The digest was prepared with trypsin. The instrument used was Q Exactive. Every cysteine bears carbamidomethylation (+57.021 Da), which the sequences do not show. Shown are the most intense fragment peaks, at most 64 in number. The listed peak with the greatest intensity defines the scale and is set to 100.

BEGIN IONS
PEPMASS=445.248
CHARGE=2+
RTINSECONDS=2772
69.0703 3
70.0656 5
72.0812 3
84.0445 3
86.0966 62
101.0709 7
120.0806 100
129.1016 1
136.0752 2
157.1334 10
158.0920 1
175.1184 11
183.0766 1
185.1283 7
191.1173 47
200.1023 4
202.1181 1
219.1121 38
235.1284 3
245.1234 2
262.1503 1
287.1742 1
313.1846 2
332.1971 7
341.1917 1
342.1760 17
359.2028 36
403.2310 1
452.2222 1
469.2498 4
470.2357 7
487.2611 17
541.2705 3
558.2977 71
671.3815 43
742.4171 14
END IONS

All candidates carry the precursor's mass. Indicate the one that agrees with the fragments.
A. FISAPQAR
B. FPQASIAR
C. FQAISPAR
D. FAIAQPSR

It's D: FAIAQPSR. How many b and y ions match? 2 for A, 2 for B, 2 for C and 10 for D.

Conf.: 99%
Annotation: imm. P at 70.0656; imm. Q-NH3 at 84.0445; imm. L/I at 86.0966; imm. Q at 101.0709; imm. F at 120.0806; internal AI-CO at 157.1334; y1-NH3 at 158.0920; y1 at 175.1184; internal AI at 185.1283; a2 at 191.1173; internal AQ at 200.1023; b2 at 219.1121; y4-H2O++ at 235.1284; y2-NH3 at 245.1234; y2 at 262.1503; internal IAQ at 313.1846; b3 at 332.1971; y3-H2O at 341.1917; y3-NH3 at 342.1760; y3 at 359.2028; b4 at 403.2310; y4-H2O at 469.2498; y4-NH3 at 470.2357; y4 at 487.2611; y5-NH3 at 541.2705; y5 at 558.2977; y6 at 671.3815; y7 at 742.4171